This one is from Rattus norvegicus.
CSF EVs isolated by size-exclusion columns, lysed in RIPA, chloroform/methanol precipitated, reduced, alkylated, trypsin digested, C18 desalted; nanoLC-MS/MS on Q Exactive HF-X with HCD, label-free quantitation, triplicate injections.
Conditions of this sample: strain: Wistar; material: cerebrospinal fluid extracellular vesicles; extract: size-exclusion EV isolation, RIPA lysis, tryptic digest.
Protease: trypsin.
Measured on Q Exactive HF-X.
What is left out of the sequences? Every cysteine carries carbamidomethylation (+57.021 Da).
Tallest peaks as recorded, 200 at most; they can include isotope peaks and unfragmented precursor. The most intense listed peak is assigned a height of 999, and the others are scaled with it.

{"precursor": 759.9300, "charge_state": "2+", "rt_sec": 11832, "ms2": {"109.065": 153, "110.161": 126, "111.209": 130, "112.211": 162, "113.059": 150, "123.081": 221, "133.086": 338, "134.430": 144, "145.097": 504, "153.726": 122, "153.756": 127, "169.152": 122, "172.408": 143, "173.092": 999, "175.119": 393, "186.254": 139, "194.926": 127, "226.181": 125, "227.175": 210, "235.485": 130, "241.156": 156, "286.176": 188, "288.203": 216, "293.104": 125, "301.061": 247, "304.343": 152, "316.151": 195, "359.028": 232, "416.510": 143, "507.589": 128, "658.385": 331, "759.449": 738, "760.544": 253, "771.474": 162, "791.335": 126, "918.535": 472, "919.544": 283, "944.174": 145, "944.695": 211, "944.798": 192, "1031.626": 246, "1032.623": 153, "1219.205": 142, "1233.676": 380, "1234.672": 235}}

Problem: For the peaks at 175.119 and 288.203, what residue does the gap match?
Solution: Gap of 113.084 observed, consistent with residue mass 113.084 for leucine or isoleucine (L/I).

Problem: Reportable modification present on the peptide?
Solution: No modification to report.

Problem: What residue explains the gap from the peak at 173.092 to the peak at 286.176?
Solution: Difference 113.084, in line with leucine or isoleucine (L/I) (residue mass 113.084).

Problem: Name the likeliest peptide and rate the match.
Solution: {"TALSDLFLEQLLR": "99%"}

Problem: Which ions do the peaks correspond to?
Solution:
- a2, 145.097
- b2, 173.092
- y1, 175.119
- int. LL, 227.175
- b3, 286.176
- y2, 288.203
- int. LSD, 316.151
- y5, 658.385
- y6, 771.474
- y7, 918.535
- y7 isotope, 919.544
- y8, 1031.626
- y8 isotope, 1032.623
- y10, 1233.676
- y10 isotope, 1234.672

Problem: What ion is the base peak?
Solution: The ion at m/z 173.092 is b2, corresponding to the first 2 residues (TA), charge 1+.